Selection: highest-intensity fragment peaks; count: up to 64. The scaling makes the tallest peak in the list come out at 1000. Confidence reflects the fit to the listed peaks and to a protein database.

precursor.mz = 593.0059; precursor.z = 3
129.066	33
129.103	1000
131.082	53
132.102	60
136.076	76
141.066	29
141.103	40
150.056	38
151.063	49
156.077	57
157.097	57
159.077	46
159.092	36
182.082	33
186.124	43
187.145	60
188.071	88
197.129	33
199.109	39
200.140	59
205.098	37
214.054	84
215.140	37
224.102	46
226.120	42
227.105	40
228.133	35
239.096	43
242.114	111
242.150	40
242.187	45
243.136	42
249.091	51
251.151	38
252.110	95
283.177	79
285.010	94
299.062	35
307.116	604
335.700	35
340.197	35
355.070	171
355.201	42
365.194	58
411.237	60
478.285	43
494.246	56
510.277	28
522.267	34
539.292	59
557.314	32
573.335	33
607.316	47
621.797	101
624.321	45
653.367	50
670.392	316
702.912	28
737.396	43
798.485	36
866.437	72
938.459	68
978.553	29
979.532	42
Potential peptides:
#1 GTTIHNIELKPGKGAQL 99%
Mods: none
Formula: C78H133N23O24
Monoisotopic mass: 1775.9894 Da
Mass error: +3.6 ppm
Bonds covered: 10 of 16
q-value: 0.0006
Species: Nitrospira moscoviensis
Residues the ladder does not order: G1-T2, T3-I4, G12-Q16
Labelled peaks: [(131.08, "a2"), (132.10, "y1"), (141.07, "b2-H2O"), (159.08, "b2"), (242.11, "b3-H2O"), (242.15, "y2-H2O"), (243.14, "y2-NH3"), (283.18, "KPG internal"), (335.70, "y7++"), (340.20, "PGKG internal"), (355.20, "b4-H2O"), (365.19, "IHN internal"), (411.24, "PGKGA internal"), (510.28, "b5"), (573.34, "y6"), (624.32, "b6"), (653.37, "y7-NH3"), (670.39, "y7"), (702.91, "y13++"), (737.40, "b7"), (798.49, "y8"), (866.44, "b8"), (979.53, "b9")]

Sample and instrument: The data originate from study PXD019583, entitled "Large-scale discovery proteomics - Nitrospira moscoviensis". Derived from Nitrospira moscoviensis. The digest was prepared with chymotrypsin. Instrument used: Q Exactive.